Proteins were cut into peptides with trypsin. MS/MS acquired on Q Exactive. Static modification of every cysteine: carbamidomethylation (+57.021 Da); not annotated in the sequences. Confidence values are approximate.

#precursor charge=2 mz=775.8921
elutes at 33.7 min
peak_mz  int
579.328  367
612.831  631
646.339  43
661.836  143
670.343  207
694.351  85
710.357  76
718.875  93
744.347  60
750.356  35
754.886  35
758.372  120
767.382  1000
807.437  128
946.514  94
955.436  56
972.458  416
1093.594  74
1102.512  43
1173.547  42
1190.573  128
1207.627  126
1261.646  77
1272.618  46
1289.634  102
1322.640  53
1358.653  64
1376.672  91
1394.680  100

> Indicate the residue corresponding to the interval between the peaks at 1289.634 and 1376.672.
Subtraction gives 87.038, which matches the residue mass of serine (S) (87.032).

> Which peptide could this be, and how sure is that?
NPDNFRLDFAVSR
Probability correct: 99%

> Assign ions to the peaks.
[(579.33, "y(5)"), (612.83, "y(10)²⁺"), (661.84, "y(11)-NH3²⁺"), (670.34, "y(11)²⁺"), (694.35, "y(6)"), (710.36, "y(12)-NH3²⁺"), (718.88, "y(12)²⁺"), (744.35, "b(6)"), (767.38, "prec-NH3²⁺"), (807.44, "y(7)"), (946.51, "y(8)-NH3"), (955.44, "b(8)-NH3"), (972.46, "b(8)"), (1093.59, "y(9)-NH3"), (1102.51, "b(9)-NH3"), (1173.55, "b(10)-NH3"), (1190.57, "b(10)"), (1207.63, "y(10)-NH3"), (1261.65, "a(11)"), (1272.62, "b(11)-NH3"), (1289.63, "b(11)"), (1322.64, "y(11)-NH3"), (1358.65, "b(12)-H2O"), (1376.67, "b(12)")]